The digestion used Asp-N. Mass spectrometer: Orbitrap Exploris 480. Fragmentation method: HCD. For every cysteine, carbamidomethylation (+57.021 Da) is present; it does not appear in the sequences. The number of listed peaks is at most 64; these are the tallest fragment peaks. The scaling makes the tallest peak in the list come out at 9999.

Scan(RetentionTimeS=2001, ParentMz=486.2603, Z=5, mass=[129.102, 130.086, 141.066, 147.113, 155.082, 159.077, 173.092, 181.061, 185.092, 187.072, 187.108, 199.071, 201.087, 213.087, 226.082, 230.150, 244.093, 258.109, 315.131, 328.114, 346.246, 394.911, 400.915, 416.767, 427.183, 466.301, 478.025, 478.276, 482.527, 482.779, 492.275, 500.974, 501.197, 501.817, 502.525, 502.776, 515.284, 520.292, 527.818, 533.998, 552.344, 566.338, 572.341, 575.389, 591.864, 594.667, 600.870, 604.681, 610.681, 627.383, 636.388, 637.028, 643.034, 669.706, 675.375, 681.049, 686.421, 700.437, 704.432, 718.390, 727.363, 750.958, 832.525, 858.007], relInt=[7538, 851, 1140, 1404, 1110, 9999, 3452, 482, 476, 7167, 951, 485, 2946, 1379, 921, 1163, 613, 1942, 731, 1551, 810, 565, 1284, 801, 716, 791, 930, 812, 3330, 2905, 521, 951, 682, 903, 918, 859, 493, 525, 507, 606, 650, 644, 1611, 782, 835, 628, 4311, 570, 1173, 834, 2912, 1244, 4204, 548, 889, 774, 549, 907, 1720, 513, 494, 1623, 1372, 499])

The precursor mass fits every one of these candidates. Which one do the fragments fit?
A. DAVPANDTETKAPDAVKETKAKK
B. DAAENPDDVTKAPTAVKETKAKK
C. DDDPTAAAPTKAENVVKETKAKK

Option B. The counts of b and y ions that match are 9 for A, 24 for B and 7 for C.

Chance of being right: 99%
Interpreted peaks: 129.102 y1-H2O, 130.086 y1-NH3, 147.113 y1, 155.082 int. TA-H2O, 159.077 a2, 173.092 int. TA, 185.092 int. PD-CO, 187.072 b2, 201.087 int. AE, 213.087 int. PD, 226.082 int. EN-H2O, 230.150 int. TK, 244.093 int. EN, 258.109 b3, 315.131 int. AEN, 328.114 int. PDD, 346.246 y3, 400.915 y11 3+, 416.767 y7 2+, 427.183 int. PDDV, 466.301 y8 2+, 500.974 y14 3+, 501.197 b5, 501.817 y9 2+, 533.998 y15 3+, 552.344 y10 2+, 572.341 y16 3+, 575.389 y5, 591.864 y11-H2O 2+, 600.870 y11 2+, 610.681 y17 3+, 627.383 y12-H2O 2+, 636.388 y12 2+, 643.034 y18 3+, 681.049 y19 3+, 686.421 y6-H2O, 700.437 y13 2+, 704.432 y6, 750.958 y14 2+, 832.525 y7, 858.007 y16 2+